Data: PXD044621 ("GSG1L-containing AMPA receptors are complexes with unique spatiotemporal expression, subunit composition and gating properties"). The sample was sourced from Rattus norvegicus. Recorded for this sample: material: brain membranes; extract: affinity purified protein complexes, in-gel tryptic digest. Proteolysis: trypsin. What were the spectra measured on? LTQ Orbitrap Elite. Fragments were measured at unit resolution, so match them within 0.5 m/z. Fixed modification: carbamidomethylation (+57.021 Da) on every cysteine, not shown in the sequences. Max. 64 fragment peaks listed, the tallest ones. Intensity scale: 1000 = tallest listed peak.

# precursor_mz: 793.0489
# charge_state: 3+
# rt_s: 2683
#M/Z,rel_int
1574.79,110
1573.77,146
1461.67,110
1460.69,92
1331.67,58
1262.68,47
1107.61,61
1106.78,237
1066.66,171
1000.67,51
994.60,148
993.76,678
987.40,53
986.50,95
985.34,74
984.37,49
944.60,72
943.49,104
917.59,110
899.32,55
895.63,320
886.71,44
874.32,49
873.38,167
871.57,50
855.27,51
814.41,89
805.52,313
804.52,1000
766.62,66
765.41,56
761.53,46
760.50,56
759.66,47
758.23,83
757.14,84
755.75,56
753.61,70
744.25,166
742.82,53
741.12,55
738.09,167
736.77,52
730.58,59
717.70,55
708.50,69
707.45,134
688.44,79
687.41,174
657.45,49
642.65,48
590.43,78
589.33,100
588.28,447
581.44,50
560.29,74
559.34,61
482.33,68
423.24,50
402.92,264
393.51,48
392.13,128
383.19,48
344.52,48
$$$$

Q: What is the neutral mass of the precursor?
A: That works out to 2376.125 Da: (m/z − 1.00728) × 3.

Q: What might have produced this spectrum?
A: (+27.99)-HPEPVPEEGSEDELPPQVHKV
How sure: 85%

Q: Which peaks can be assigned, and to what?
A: 383.19: y3, 392.13: b3, 402.92: y7^2, 482.33: y4, 560.29: a5, 581.44: y10^2, 588.28: b5, 589.33: b5 M+1, 707.45: y6, 708.50: y6 M+1, 738.09: y20^3, 804.52: y7, 805.52: y7 M+1, 814.41: b7, 895.63: y16^2, 917.59: y8, 943.49: b8, 944.60: b8 M+1, 993.76: y18^2, 1066.66: b19^2, 1106.78: y20^2, 1331.67: b12, 1460.69: b13, 1573.77: b14, 1574.79: b14 M+1

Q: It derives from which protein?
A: Autophagy-related protein 9A (Atg9a, Q5FWU3), residues 819 to 839.

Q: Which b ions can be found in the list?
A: b3, b5, b7, b8, b12, b13, b14 and b19.

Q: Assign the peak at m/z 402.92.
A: The peak at m/z 402.92 comes from y7^2, that is, the last 7 residues (PPQVHKV), charge 2+.